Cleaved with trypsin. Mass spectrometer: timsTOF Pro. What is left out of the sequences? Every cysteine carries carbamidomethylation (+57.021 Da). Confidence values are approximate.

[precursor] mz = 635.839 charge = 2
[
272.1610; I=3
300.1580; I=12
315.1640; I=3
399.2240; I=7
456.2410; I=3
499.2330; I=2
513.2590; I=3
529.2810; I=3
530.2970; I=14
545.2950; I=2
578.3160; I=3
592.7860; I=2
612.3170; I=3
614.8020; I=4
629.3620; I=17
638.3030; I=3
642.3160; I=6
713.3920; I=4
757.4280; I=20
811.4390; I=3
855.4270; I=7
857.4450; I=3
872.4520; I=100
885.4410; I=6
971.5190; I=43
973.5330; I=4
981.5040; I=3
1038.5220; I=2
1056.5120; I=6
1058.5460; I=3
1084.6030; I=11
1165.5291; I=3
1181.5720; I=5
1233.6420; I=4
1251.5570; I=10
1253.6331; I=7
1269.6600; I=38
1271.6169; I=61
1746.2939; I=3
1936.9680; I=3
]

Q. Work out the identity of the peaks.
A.
- y5, 530.2970
- y6 +V, 629.3620
- y7 +Q, 757.4280
- y8 +D, 872.4520
- y9 +V, 971.5190
- y10 +L, 1084.6030
- y11(2+) +A, 578.3160
- b3 +DAL, 300.1580
- b4 +V, 399.2240
- b6 +DQ, 642.3160
- y5-17, 513.2590
- y8-17, 855.4270
- a3, 272.1610

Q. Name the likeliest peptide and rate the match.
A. DALVDQVTANPK
Match confidence: 0.99
Next best: none found

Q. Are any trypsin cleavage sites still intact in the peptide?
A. Missed cleavages: none.

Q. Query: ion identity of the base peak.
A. Peak m/z 872.4520 -> y8: the last 8 residues (DQVTANPK), charge 1+.

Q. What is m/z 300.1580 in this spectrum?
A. m/z 300.1580 represents b3, namely the first 3 residues (DAL), charge 1+.

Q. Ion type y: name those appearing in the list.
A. y5, y6, y7, y8, y9, y10 and y11.